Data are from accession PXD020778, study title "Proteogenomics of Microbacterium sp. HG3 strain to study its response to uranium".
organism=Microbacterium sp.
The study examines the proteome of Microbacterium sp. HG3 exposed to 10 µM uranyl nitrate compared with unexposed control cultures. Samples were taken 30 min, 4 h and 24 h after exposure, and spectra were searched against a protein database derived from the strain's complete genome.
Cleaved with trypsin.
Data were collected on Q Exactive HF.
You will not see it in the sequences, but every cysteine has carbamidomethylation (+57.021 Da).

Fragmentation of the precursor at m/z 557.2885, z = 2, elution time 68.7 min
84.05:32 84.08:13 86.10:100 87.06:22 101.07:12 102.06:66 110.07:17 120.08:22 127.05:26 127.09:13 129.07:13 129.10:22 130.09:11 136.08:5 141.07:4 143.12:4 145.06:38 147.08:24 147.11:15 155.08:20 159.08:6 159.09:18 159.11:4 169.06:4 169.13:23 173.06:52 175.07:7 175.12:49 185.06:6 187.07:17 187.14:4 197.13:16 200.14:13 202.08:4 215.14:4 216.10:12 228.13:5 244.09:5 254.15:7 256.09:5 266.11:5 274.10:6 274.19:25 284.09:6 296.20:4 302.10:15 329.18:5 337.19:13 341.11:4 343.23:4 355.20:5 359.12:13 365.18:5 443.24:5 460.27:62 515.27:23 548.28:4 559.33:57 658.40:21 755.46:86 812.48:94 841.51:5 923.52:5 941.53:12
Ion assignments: 175.12 = y1, 274.19 = y2, 460.27 = y3, 559.33 = y4, 658.40 = y5, 755.46 = y6, 812.48 = y7, 941.53 = y8, 173.06 = b2, 302.10 = b3, 359.12 = b4, 443.24 = y3-NH3, 923.52 = y8-H2O, 284.09 = b3-H2O, 341.11 = b4-H2O, 145.06 = a2, 274.10 = a3, 548.28 = precursor-H2O^2, 127.09 = int GP-CO, 155.08 = int GP, 159.08 = int GE-CO, 169.06 = int GE-H2O, 169.13 = int PV-CO, 187.07 = int GE, 197.13 = int PV, 244.09 = int GEG, 254.15 = int GPV, 296.20 = int PVV, 84.05 = Imm-E-H2O, 102.06 = Imm-E, 159.09 = Imm-W
Potential peptides:
  N[Deamidated]GEGPVVWVR	0.98
Modifications: deamidation on N1
Elemental formula: C50H76N14O15
Explained intensity: 64%
Backbone bonds with an ion: 8 of 9
Observed mass: 1112.562 Da
Order not fixed by the main ion series: N1-G2